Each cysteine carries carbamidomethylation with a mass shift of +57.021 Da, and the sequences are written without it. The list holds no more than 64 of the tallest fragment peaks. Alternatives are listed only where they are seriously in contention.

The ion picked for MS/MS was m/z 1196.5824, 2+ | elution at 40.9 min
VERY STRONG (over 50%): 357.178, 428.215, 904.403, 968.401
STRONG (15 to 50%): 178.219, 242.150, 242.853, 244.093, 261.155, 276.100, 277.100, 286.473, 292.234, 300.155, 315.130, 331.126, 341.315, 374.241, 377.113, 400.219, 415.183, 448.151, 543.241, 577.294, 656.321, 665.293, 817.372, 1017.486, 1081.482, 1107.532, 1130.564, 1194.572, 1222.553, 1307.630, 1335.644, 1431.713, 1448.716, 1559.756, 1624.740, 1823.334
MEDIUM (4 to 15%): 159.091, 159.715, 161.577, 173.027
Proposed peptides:
- IQDAIDLGADSVIISTDDQQM[Oxidation]K [90%]
Mass error: +1.1 ppm
From protein: Alcohol dehydrogenase GroES domain protein (Fjoh_3293, A5FER6)
Fragment assignments: b2 (242.150), internal-GAD (244.093), internal-DAI (300.155), internal-QDA (315.130), internal-GADS (331.126), b3 (357.178), a4 (400.219), internal-DAID (415.183), b4 (428.215), b6 (656.321), y5 (665.293), y7-CH4SO (817.372), y8-CH4SO (904.403), y8 (968.401), y9-CH4SO (1017.486), y9 (1081.482), y10-CH4SO (1130.564), y10 (1194.572), y15-CH4SO (1559.756)

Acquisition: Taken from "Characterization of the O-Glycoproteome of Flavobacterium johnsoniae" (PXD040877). The analysed material came from Flavobacterium johnsoniae UW101. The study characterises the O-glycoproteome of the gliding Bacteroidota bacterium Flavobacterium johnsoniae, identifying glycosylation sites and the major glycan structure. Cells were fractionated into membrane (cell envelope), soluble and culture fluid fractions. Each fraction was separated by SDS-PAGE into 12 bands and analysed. Sample conditions: strain: UW101; extract: SDS-PAGE gel bands, trypsin digest. The peptides come from proteins digested with trypsin. Spectra were acquired on Orbitrap Fusion Lumos.